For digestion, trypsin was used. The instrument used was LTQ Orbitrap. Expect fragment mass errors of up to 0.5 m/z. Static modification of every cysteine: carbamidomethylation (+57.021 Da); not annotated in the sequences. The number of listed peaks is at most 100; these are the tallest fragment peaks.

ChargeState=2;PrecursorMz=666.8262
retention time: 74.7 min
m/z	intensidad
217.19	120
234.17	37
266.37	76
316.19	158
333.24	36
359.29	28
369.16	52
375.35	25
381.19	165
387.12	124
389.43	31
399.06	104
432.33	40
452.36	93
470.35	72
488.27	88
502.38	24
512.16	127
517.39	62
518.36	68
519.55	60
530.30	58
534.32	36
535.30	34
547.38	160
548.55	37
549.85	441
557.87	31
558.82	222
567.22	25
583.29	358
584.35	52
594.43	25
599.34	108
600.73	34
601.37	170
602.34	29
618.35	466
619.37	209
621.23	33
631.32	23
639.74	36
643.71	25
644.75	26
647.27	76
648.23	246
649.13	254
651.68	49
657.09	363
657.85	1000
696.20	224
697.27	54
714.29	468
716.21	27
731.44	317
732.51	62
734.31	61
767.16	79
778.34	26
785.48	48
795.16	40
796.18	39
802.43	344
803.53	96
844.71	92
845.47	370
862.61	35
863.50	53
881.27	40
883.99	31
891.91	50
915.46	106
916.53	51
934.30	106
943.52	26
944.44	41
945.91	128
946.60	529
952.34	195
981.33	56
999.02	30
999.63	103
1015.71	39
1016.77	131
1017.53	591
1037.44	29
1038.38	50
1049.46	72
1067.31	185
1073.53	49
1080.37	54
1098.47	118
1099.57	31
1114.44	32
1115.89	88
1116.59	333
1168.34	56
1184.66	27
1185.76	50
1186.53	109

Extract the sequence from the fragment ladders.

The 2+ precursor ion, m/z 666.8262, has neutral mass 1331.638 Da.

y series | from C-terminus | start H2O + H+ (19.018):
y2 266.37: +247.35 = a gap consistent with C(+57.02) + S
y3 381.19: +114.82 = D
y4 452.36: +71.17 = A
y5 599.34: +146.98 = F
y6 714.29: +114.95 = D
y7 845.47: +131.18 = M
y8 946.60: +101.13 = T
y9 1017.53: +70.93 = A
y10 1116.59: +99.06 = V
Subtracting the last y ion from MH+: 216.06 = a gap consistent with D + T, or E + S

Reading from the N-terminal end, the b series starts at a proton (1.007):
b2 217.19: +216.18 = a gap consistent with D + T, or E + S
b3 316.19: +99.00 = V
b4 387.12: +70.93 = A
b5 488.27: +101.15 = T
b7 734.31: +246.04 = a gap consistent with D + M, or F + V, or M(+15.99) + V
b8 881.27: +146.96 = F
b9 952.34: +71.07 = A
b10 1067.31: +114.97 = D
Taking water and the last b ion from MH+ leaves 247.32 = a gap consistent with C(+57.02) + S

Together the steps give [216.18 Da]VATMDFAD[247.35 Da], with each open stretch written as its mass.

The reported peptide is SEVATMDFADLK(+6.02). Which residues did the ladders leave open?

SE accounts for the 216.18 gap (calc. 216.075).
LK(+6.02) accounts for the 247.35 gap (calc. 247.199).
The peptide's calculated mass is 1331.637 Da.

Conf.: almost certain, 99%
Interpreted peaks:
  217.19 b2
  266.37 y2
  316.19 b3
  359.29 a4
  369.16 b4-H2O
  381.19 y3
  387.12 b4
  452.36 y4
  470.35 b5-H2O
  488.27 b5
  558.82 y10^2
  599.34 y5
  601.37 b6-H2O
  602.34 b6-H2O M+1
  657.85 precursor-H2O^2
  714.29 y6
  734.31 b7
  845.47 y7
  863.50 b8-H2O
  881.27 b8
  934.30 b9-H2O
  946.60 y8
  952.34 b9
  1017.53 y9
  1049.46 b10-H2O
  1067.31 b10
  1116.59 y10